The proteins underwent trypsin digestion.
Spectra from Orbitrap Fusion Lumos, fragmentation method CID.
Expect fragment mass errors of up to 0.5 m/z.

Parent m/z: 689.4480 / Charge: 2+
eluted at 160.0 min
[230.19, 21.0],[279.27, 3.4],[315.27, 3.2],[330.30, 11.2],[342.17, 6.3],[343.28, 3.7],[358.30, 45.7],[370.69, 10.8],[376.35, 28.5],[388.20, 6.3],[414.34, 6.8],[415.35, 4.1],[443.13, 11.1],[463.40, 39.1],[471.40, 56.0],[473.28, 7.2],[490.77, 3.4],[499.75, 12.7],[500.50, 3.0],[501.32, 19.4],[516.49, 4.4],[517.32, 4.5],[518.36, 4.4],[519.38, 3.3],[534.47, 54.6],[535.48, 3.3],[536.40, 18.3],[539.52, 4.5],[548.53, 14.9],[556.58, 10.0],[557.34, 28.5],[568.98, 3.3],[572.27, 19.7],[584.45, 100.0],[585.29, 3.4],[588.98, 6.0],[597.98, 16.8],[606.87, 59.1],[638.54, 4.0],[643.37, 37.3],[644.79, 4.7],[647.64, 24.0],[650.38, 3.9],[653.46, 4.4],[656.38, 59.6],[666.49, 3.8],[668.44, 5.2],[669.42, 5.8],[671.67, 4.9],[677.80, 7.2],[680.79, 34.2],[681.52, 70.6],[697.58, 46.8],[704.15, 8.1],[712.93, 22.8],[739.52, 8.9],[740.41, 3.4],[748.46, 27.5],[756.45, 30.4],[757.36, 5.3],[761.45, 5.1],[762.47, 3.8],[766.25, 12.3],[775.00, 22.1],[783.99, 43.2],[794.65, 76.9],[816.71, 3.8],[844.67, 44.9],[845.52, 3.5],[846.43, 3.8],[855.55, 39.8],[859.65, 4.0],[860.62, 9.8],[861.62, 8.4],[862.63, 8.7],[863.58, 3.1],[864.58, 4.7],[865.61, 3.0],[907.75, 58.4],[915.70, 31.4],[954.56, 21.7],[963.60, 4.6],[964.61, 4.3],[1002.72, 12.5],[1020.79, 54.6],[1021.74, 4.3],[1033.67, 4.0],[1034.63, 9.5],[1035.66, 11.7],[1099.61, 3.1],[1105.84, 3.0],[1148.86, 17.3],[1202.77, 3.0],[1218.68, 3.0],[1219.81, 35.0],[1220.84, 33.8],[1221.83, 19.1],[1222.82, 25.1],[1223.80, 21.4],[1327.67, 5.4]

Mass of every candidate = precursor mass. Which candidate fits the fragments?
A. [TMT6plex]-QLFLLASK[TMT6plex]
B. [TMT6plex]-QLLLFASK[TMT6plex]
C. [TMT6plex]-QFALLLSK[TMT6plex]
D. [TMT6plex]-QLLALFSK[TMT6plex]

Candidate B.

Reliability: secure
Fragment ions: 330.30 (a1), 358.30 (b1), 376.35 (y1), 463.40 (y2), 471.40 (b2), 516.49 (y3-H2O), 517.32 (y3-NH3), 534.47 (y3), 535.48 (y3 M+1), 556.58 (a3), 584.45 (b3), 585.29 (b3 M+1), 680.79 (prec-H2O++), 681.52 (y4), 697.58 (b4), 794.65 (y5), 844.67 (b5), 845.52 (b5 M+1), 907.75 (y6), 915.70 (b6), 1002.72 (b7), 1020.79 (y7), 1021.74 (y7 M+1)